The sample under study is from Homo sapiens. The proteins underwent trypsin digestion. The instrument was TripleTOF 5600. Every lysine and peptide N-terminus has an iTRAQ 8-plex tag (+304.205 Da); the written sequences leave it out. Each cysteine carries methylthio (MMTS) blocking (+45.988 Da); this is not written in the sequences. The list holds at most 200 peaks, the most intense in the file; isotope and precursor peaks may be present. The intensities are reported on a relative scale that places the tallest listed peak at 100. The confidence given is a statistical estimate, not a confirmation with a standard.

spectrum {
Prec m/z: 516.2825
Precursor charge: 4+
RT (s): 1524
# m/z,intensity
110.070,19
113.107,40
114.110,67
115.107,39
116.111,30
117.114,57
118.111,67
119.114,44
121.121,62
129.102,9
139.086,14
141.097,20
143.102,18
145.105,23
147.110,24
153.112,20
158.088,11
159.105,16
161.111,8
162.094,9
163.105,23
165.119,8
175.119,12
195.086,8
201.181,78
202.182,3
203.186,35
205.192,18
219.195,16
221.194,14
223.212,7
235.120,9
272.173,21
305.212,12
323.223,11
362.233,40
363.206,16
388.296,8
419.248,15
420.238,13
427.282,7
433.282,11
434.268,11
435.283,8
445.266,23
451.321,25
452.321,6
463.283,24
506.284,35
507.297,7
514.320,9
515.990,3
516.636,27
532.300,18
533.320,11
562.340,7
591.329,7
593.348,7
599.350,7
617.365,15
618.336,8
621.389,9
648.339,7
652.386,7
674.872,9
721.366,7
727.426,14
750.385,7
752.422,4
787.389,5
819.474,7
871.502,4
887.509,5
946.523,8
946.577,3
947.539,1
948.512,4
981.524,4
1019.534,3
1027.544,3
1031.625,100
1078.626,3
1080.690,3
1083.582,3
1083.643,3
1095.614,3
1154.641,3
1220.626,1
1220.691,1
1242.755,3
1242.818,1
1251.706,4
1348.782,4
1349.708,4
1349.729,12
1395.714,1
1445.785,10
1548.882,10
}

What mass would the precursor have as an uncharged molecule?
Computed: 2061.101 Da. Method: (m/z − 1.00728) × 4.

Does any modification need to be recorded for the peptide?
No modification to report.

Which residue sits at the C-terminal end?
Arginine (R).

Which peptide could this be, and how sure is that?
GTPGPPPAHGAALQPHPR, probability 99%

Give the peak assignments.
y1 at 175.119 | y2 at 272.173 | y4 at 506.284 | y9 at 946.523 | y10 at 1083.582 | y13 2+ at 674.872 | y14 at 1445.785 | b1 at 362.233 | b2 at 463.283 | b4-H2O at 599.350 | a2 at 435.283 | internal PPPA at 363.206 | immonium H at 110.070 | tag ion at 305.212 | reporter ion at 113.107 | reporter ion at 114.110 | reporter ion at 115.107 | reporter ion at 116.111 | reporter ion at 117.114 | reporter ion at 118.111 | reporter ion at 119.114 | reporter ion at 121.121

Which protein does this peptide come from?
Thyroid receptor-interacting protein 6 (TRIP6, Q15654), residues 26 to 43.

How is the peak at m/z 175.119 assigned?
Ion y1 is the peak at m/z 175.119: the last residue (R), charge 1+.

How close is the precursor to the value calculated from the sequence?
Referenced to the computed m/z of 516.2867, the error is -8.0 ppm.